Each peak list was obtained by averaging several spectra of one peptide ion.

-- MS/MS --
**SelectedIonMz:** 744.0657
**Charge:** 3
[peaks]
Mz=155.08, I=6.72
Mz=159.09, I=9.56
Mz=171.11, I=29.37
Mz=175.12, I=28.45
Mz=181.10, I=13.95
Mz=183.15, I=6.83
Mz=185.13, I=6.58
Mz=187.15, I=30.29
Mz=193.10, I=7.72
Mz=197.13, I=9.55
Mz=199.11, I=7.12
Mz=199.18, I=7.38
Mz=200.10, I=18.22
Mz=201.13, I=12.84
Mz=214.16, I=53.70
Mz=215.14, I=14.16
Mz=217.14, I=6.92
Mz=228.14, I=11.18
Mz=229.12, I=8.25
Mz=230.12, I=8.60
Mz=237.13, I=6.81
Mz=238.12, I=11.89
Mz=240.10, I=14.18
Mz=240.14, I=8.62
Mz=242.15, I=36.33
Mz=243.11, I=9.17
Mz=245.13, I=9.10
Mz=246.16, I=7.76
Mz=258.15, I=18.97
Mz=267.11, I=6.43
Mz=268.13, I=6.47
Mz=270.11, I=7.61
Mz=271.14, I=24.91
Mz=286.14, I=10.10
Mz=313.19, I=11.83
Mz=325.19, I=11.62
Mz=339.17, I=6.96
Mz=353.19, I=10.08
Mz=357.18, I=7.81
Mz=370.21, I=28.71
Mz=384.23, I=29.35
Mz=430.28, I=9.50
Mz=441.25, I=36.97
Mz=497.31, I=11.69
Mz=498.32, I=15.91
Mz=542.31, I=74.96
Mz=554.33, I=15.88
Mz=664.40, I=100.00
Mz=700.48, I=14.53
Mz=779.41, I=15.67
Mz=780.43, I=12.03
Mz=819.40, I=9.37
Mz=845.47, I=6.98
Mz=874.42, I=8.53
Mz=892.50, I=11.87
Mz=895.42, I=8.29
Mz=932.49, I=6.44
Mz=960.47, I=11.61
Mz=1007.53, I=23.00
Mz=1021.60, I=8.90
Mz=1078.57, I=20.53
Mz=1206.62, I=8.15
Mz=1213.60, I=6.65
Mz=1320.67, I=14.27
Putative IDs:
* (+58.01)-IAQAIIELNQADLDPHALAR: 99%
Mods: carboxymethylation on the N-terminus | Chemical formula: C97H160N28O32 | Explained intensity: 34% | Bonds covered: 10 of 19 | Protein match: Fructose-1-phosphate phosphatase YqaB (yqaB, P77475) | Protein positions: 54-73 | Species: Escherichia coli | Residues whose order the peaks leave open: I1-L8, P15-H16, A17-L18
Interpreted peaks: {"y1": 175.12, "a2": 215.14, "y2": 246.16, "int AQA": 271.14, "int QAI": 313.19, "int ELN-H2O": 339.17, "b3-H2O": 353.19, "int ELN": 357.18, "int AQAI": 384.23, "y4": 430.28, "y6": 664.40, "y7": 779.41, "b7-NH3": 780.43, "y8": 892.50, "y9": 1007.53, "y10": 1078.57, "y11": 1206.62, "y12": 1320.67}

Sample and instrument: Biological source: Escherichia coli. Which fragmentation method? HCD.